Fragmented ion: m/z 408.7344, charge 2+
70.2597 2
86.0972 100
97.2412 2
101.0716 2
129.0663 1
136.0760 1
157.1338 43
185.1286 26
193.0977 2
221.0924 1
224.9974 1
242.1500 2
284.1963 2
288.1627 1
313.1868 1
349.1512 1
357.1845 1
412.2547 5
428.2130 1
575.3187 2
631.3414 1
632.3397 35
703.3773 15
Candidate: LAGYQVR(+10.01)
Confidence: very high
Modified residues: a heavy SILAC label on R7 | Elemental formula: C30[13C]6H59N7[15N]4O10 | Calculated mass: 815.4529 Da | Intensity explained: 96%
Labelled peaks:
- imm(L/I), 86.10
- a2, 157.13
- b6, 632.34
- b2, 185.13
- y6, 703.38
- y3, 412.25
- b3, 242.15
- y4, 575.32
- y2, 284.20
- internal GY-28, 193.10
- imm(Q), 101.07
- imm(Y), 136.08
- internal GYQ, 349.15
- internal AG, 129.07
- internal GY, 221.09
- y4(2+), 288.16

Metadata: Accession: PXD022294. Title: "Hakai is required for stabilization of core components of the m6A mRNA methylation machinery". Material from Drosophila melanogaster was analysed. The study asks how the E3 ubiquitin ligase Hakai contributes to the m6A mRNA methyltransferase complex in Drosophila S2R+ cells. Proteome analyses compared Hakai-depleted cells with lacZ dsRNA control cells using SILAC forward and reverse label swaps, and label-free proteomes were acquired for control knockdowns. Sample conditions: strain: S2R+; material: cells; silac mix: Hakai knockdown (heavy) vs lacZ control knockdown (light), forward. Enzymatic digestion was performed using trypsin. Spectra from Q Exactive Plus, fragmentation method HCD.